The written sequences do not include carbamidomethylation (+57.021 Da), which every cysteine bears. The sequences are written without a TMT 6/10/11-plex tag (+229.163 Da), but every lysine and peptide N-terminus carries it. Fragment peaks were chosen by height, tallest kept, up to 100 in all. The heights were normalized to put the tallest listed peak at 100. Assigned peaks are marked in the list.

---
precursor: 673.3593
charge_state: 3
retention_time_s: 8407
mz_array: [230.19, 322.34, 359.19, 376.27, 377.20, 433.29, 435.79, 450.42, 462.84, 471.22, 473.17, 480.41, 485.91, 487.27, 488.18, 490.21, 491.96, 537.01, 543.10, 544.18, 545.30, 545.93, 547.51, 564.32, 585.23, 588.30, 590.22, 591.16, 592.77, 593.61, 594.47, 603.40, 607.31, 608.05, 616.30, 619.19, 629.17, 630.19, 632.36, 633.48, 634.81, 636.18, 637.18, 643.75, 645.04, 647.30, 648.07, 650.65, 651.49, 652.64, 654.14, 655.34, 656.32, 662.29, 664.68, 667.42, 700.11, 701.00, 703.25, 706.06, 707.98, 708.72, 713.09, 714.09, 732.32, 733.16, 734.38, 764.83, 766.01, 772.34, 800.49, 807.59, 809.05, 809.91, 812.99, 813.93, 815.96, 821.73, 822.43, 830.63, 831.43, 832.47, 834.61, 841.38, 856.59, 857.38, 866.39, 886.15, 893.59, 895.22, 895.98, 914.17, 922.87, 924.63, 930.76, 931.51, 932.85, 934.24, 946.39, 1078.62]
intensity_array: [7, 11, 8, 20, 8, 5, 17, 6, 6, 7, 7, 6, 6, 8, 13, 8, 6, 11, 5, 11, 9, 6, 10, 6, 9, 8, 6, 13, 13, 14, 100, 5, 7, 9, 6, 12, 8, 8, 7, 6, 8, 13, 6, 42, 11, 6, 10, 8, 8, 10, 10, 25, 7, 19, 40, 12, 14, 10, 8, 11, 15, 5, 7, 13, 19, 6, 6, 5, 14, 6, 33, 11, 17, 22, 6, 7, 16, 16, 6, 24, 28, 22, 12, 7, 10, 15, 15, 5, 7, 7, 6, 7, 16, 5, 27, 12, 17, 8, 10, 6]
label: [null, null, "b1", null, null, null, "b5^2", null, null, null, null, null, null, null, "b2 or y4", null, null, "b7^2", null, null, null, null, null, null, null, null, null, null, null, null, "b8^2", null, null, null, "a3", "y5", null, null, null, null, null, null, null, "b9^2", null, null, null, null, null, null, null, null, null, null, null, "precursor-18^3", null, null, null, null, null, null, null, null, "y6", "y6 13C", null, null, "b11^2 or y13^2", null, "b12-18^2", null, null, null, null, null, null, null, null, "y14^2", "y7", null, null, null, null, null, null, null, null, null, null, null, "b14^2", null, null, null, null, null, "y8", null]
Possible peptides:
  EERPEAMDVLMSILR | 0.99
PTMs: only the fixed ones; Calculated mass: 2017.0539 Da; Mass error: +1.1 ppm; Matched intensity: 31%; Backbone bonds with an ion: 7 of 14; Source protein: Serine/threonine-protein kinase CTR1 (PAPYR_3744, A0ABQ8ULF4); Location: 2501-2515; Protein's organism: Paratrimastix pyriformis; Neutral mass: 2017.056 Da; Order taken from the database: E2-E5, A6-M7, M11-L14

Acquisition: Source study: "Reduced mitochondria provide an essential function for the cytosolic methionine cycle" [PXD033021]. The sample was sourced from Paratrimastix pyriformis. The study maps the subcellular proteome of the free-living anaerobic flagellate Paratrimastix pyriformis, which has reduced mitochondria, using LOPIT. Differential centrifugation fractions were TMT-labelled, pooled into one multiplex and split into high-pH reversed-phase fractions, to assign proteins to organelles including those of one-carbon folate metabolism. The sample: material: cells; tmt channels: differential centrifugation subcellular fractions (LOPIT). The digest was prepared with trypsin. The instrument was Orbitrap Fusion, and the fragmentation method was CID. Fragment tolerance: 0.5 m/z.